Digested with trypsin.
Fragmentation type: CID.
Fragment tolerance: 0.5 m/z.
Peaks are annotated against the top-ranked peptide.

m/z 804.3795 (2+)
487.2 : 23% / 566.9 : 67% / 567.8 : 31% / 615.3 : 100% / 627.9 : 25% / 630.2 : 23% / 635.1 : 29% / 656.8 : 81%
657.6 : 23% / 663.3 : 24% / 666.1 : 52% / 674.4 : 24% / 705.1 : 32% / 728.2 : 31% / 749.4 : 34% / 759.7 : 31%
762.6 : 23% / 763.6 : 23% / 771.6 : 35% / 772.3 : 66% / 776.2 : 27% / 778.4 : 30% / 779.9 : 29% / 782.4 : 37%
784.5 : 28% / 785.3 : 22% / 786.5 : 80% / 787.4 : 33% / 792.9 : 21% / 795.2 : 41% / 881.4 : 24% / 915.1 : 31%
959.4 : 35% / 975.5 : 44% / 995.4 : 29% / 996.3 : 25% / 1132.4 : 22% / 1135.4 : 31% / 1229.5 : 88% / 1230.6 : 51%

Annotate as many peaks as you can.
487.2 [y5]; 749.4 [y7 +FD]; 995.4 [y9 +DM]; 1132.4 [y10 +H]; 566.9 [y10++]; 1229.5 [y11 +P]; 615.3 [y11++]; 666.1 [y12++ +T]; 728.2 [b6]; 795.2 [p-H2O++]; 1230.6 [y11 isotope]

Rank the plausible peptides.
  YNTPHDMFDVVAAK [99%]

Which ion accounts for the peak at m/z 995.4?
m/z 995.4 is due to y9, that is, the last 9 residues (DMFDVVAAK), charge 1+.

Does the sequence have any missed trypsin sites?
None were missed.